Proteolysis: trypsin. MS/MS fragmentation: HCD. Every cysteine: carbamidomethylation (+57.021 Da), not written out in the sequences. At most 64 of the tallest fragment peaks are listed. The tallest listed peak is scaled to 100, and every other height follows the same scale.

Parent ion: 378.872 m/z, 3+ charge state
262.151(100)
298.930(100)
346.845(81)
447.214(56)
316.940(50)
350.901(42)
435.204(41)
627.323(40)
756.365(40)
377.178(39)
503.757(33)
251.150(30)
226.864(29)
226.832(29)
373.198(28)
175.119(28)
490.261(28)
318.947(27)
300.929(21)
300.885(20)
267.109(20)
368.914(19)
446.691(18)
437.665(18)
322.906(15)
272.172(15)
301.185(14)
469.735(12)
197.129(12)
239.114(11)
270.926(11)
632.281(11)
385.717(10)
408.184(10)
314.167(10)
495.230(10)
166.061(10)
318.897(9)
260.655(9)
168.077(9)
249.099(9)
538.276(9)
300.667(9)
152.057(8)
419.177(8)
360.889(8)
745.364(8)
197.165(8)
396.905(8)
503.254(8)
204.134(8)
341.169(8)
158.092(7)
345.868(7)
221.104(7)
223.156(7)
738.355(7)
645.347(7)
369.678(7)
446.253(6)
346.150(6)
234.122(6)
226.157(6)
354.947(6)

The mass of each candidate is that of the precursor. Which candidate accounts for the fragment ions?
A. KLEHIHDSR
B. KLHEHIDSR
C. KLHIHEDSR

B. Matched b and y ions stand at 7 for A, 10 for B and 6 for C.

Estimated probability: 0.99
Annotation:
| m/z | ion |
|---|---|
| 158.092 | y1-17 |
| 175.119 | y1 |
| 262.151 | y2 |
| 314.167 | y5(2+) |
| 369.678 | y6-18(2+) |
| 373.198 | precursor-17(3+) |
| 377.178 | y3 |
| 447.214 | y7(2+) |
| 490.261 | y4 |
| 503.757 | y8(2+) |
| 627.323 | y5 |
| 645.347 | b5 |
| 738.355 | y6-18 |
| 756.365 | y6 |